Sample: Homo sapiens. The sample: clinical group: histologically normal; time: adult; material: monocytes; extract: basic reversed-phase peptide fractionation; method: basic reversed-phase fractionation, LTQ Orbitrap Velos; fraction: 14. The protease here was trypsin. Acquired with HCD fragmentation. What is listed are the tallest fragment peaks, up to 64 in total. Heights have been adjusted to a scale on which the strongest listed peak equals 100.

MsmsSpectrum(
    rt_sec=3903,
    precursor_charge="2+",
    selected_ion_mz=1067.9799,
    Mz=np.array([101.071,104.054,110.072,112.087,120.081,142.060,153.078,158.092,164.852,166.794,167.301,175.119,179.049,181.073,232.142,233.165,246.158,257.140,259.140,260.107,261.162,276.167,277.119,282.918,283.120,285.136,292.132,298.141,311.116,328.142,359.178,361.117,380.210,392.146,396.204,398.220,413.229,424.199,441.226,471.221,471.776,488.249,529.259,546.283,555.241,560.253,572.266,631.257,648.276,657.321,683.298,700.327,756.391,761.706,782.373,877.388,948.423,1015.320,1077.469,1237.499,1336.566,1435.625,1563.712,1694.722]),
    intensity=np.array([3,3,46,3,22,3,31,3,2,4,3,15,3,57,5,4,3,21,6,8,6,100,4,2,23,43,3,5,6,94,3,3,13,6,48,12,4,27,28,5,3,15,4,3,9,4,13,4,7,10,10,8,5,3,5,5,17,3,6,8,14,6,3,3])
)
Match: (carb)-HFIMQVVC(cam)EATQC(cam)PDTR [very high, 99%]
Modifications: carbamylation on the N-terminus, carbamidomethylation on C8 and carbamidomethylation on C13
Elemental formula: C88H139N27O29S3
Calculated mass: 2133.9394 Da
Error: +2.7 ppm
Explained intensity: 67%
Bond coverage: 14 of 16
Taxon: Homo sapiens
Neutral mass: 2133.945 Da
Order not shown by the fragments: T11-Q12, P14-D15
Ions assigned: {"101.07": "Imm-Q", "104.05": "Imm-M", "110.07": "Imm-H", "112.09": "Imm-R-17", "120.08": "Imm-F", "153.08": "a1", "158.09": "y1-17", "175.12": "y1", "181.07": "b1", "233.17": "internal FI-28", "259.14": "y2-17", "260.11": "internal MQ", "261.16": "internal FI", "276.17": "y2", "328.14": "b2", "359.18": "internal MQV", "361.12": "internal C(cam)EA", "413.23": "a3", "441.23": "b3", "471.22": "y4-17", "488.25": "y4", "572.27": "b4", "631.26": "y5-17", "648.28": "y5", "683.30": "b5-17", "700.33": "b5", "782.37": "b6-17", "877.39": "y7", "948.42": "y8", "1077.47": "y9", "1237.50": "y10", "1336.57": "y11", "1435.63": "y12", "1694.72": "y14"}